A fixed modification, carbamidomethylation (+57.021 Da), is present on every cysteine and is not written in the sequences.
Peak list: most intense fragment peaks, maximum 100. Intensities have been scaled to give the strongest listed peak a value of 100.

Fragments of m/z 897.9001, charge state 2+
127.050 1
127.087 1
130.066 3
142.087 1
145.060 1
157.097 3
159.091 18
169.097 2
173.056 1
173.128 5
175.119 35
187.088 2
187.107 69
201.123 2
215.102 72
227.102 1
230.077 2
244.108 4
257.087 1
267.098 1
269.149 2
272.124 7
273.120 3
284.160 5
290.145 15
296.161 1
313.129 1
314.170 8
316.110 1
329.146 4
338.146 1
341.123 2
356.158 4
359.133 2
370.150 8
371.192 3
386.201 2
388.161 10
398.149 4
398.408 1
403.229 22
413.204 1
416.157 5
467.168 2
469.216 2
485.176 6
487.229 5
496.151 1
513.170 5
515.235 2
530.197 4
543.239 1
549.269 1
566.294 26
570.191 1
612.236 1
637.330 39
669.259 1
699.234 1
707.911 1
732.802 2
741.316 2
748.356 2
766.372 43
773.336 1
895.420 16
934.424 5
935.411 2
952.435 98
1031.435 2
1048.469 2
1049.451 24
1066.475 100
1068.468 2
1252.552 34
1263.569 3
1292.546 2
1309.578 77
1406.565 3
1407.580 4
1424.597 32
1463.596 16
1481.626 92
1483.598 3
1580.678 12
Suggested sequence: DVVGN(+0.98)GWNGEEAYLDR
Posterior probability: 0.99
Formula: C77H111N21O29
Calculated mass: 1793.7857 Da
Mass error: -0.0 ppm
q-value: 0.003
Peak identities:
1066.475  y9
952.435  y8
1481.626  y13
1309.578  y11
215.102  b2
187.107  a2
766.372  y6
637.330  y5
175.119  y1
1252.552  y10
1424.597  y12
566.294  y4
1049.451  y9-NH3
403.229  y3
159.091  immonium W
895.420  y7
290.145  y2
314.170  b3
272.124  int VGN(+0.98)
416.157  int GN(+0.98)GW
934.424  y8-H2O
1407.580  y12-NH3
244.108  int GW
329.146  int VGN(+0.98)G
157.097  int VG
371.192  b4
273.120  y2-NH3
748.356  y6-H2O
359.133  int N(+0.98)GW
1048.469  y9-H2O
1292.546  y11-NH3
741.316  y13^2+
386.201  y3-NH3
935.411  y8-NH3
230.077  int GN(+0.98)G
732.802  y13-NH3^2+
549.269  y4-NH3
173.056  int GN(+0.98)
543.239  b6
145.060  int GN(+0.98)-CO
296.161  b3-H2O
316.110  int GEE

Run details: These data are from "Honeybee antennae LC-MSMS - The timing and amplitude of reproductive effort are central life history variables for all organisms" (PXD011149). Organism: Apis mellifera. The digestion used trypsin. Instrument for these spectra: Q Exactive.